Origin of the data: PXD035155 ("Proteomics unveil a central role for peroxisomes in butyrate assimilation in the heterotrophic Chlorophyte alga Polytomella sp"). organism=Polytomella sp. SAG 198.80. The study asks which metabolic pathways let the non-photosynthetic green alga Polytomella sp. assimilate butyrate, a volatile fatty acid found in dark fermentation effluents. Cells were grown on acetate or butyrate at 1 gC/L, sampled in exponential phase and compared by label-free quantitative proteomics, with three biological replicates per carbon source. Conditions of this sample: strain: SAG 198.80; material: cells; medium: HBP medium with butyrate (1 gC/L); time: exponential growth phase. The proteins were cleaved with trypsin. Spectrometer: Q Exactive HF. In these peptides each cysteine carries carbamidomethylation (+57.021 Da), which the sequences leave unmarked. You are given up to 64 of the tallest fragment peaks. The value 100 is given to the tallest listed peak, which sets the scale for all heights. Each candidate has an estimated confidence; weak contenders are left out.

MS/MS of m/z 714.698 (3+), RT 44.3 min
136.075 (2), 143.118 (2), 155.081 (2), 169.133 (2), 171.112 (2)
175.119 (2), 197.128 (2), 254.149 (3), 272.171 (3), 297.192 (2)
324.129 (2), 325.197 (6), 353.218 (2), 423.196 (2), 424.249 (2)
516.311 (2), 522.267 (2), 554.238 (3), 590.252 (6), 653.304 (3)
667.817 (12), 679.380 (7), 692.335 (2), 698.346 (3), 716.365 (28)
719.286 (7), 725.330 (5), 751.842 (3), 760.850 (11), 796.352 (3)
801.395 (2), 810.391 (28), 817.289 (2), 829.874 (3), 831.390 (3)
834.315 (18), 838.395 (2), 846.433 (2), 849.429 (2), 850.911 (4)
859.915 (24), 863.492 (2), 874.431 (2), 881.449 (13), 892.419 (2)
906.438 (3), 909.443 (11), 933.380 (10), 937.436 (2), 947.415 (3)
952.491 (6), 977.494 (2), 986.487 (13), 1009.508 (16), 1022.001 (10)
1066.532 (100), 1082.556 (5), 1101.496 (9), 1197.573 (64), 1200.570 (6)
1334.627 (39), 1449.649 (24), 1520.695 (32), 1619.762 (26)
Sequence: VAGPVVVADHMGGAAMYELVR
Conf.: 0.99
Not ruled out: none in contention
Modified residues: none; Elemental formula: C94H152N26O27S2; Matched intensity: 77%; Bond coverage: 16 of 20; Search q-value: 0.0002; Precursor neutral mass: 2141.072 Da
Assignments: Y immonium = 136.08; a2 = 143.12; internal GP = 155.08; internal PV-28 = 169.13; b2 = 171.11; y1 = 175.12; internal PV = 197.13; internal GPV = 254.15; internal ADH = 324.13; internal GPVV = 353.22; internal VADH = 423.20; b5 = 424.25; y4 = 516.31; y12^2 = 667.82; y5 = 679.38; y13^2 = 725.33; y14-18^2 = 751.84; y14^2 = 760.85; y15^2 = 810.39; y16-18^2 = 850.91; y16^2 = 859.92; y7 = 881.45; y17^2 = 909.44; y8 = 952.49; y19-18^2 = 977.49; y19^2 = 986.49; y9 = 1009.51; y20^2 = 1022.00; y10 = 1066.53; y11 = 1197.57; y12 = 1334.63; y13 = 1449.65; y14 = 1520.70; y15 = 1619.76